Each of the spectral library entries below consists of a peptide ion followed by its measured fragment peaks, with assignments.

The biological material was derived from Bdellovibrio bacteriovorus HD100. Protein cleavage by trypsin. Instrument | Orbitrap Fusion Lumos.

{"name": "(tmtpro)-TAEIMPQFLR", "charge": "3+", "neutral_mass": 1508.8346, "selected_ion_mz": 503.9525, "mzs": [149.045,167.055,168.056,175.119,224.142,226.119,226.819,226.834,239.096,261.160,281.051,282.050,288.204,299.061,300.062,330.695,344.975,345.977,359.028,360.028,373.188,376.250,383.229,404.284,406.263,415.037,416.036,418.300,435.272,451.319,477.301,507.294,546.304,546.354,563.329,578.346,606.341,620.312,620.373,643.354,660.381,665.374,675.401,691.430,719.425,720.438,745.476,774.475,791.422,850.466,876.464,893.477,1156.075], "intensities": [147,278,61,109,50,155,1000,94,61,47,87,215,51,729,904,136,191,255,165,221,92,60,37,83,103,113,501,150,96,81,142,95,39,55,141,107,975,85,49,74,841,55,165,104,289,47,46,55,66,49,67,44,60], "annotation": ["","","","y1","","","","","","","","","y2","","","y5++","","","","","int PQF","","","","b1","","","","y3","","b2","","y4-NH3","","y4","a3","b3","","","y5-NH3","y5","","","a4","b4","","","","y6","b5","","",""]}
Confidence in the match: confident

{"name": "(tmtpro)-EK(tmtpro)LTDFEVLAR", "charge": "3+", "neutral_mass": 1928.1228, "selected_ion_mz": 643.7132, "mzs": [226.811,226.827,229.129,230.169,233.180,288.203,305.215,342.212,359.237,418.301,433.783,434.257,451.320,458.307,468.278,490.325,516.312,517.317,529.318,540.847,548.373,598.362,598.659,618.377,657.899,671.896,722.418,734.418,736.418,745.482,748.443,769.386,770.386,785.951,875.990,884.500,887.007,888.007,898.997,902.011,911.452,912.464,950.490,1034.581,1035.574,1039.602,1041.589,1063.574,1075.512,1107.532,1124.558,1125.555,1129.569,1155.949,1311.695,1535.823,1544.833,1589.837,1590.820,1606.852,1608.856,1616.878,1618.895,1620.878], "intensities": [154,389,39,60,60,119,59,36,32,34,47,71,79,164,33,62,73,90,35,42,34,295,37,57,34,152,63,618,351,42,81,45,90,239,109,1000,441,634,83,69,39,72,124,43,43,36,35,84,41,34,81,296,71,40,40,49,46,59,84,386,278,171,163,205], "annotation": ["","","y2-NH3","","","","intact tag","y3-NH3","y3","","b2++","b1","","y4","","b3++","","","","b4++","","b5++","","","","b6++","","y6","b7++","","y10++","","","b8++","","","","","","","","","y8","","","","","y9","","","","","","","","","","","","","","","",""]}
Confidence in the match: confident

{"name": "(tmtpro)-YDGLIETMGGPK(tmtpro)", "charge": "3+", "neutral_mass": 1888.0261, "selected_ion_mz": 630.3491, "mzs": [205.100,213.087,226.821,230.170,231.097,233.095,233.178,243.133,274.690,303.200,305.214,320.666,326.170,344.126,348.171,377.208,388.287,404.282,433.752,451.319,461.304,468.278,498.270,505.292,538.352,539.788,548.372,564.404,567.310,583.304,605.393,640.326,647.368,662.415,719.424,725.415,746.437,752.407,753.409,793.456,838.500,856.453,864.966,865.464,866.492,894.503,926.554,947.536,960.533,967.544,995.537,1023.546,1078.572,1096.582,1551.770,1567.800,1569.790,1691.954,1692.965], "intensities": [32,74,99,27,20,25,31,44,225,25,63,15,44,16,12,32,59,21,48,252,19,49,19,27,36,16,403,17,24,78,204,304,35,487,20,173,47,26,1000,70,28,18,50,87,279,32,44,44,58,10,115,12,66,43,11,20,25,12,14], "annotation": ["int TM-CO","int ET-H2O","","","int ET","int TM","","int IE","y2++","y3++","intact tag","","","","","","","","","y1","","b1","","","","","y2","","","b2","y3","b3","","y4","","a4","","","b4","y5","a5","","","","b5","y6","","","","a6","b6","y7","b7-H2O","b7","","","","",""]}
Confidence in the match: confident

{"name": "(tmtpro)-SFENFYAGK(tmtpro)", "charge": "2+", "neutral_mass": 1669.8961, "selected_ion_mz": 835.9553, "mzs": [226.811,226.827,230.169,232.175,235.118,243.385,305.214,311.172,346.274,388.289,418.298,451.320,493.276,508.342,522.355,579.378,629.369,633.390,645.426,645.955,668.359,679.340,734.435,742.443,745.359,746.467,766.368,782.405,817.493,880.414,901.478,929.472,962.547,1092.534,1155.972,1467.215,1509.797,1510.762], "intensities": [328,1000,121,102,67,63,150,69,63,66,133,228,107,192,69,104,69,272,91,73,100,97,92,77,85,109,78,77,67,139,86,104,112,88,93,69,128,153], "annotation": ["","","","","","","intact tag","","","","","y1","","y2","","y3","","","","","b3","","","y4","","","","b4","","","a5","b5","","b6","","","",""]}
Confidence in the match: confident

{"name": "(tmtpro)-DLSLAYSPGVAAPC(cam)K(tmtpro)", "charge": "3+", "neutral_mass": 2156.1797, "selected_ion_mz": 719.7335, "mzs": [136.075,213.159,226.155,226.822,230.170,232.177,233.180,254.149,297.191,304.229,305.213,325.186,354.704,367.227,376.250,388.287,390.303,396.224,402.742,404.282,417.315,418.297,451.319,483.316,483.818,484.274,503.387,505.332,531.381,533.325,540.359,544.376,572.372,590.883,602.453,604.880,606.378,611.349,620.357,630.449,646.400,648.460,655.404,663.917,701.489,705.436,708.403,733.443,779.438,804.477,818.491,850.475,967.543,1026.582,1036.561,1054.573,1149.671,1156.135,1166.699,1259.728,1276.724,1277.740,1836.957], "intensities": [30,11,13,169,15,41,74,34,12,18,131,24,95,10,55,13,213,13,15,15,12,1000,72,28,40,16,36,11,850,27,16,15,45,16,60,62,28,50,43,704,37,25,59,30,38,31,195,49,34,124,13,23,57,14,37,70,13,11,16,12,15,41,10], "annotation": ["immonium Y","","","","","","","","","","intact tag","","y3++","","","","","","","","","","y1","","","","","a2","","b2","","","","","","","","y2","b3","","","","","","","","y3","b4","y4","b5","","y5","b6","a7","b7-H2O","b7","","","","","","",""]}
Confidence in the match: confident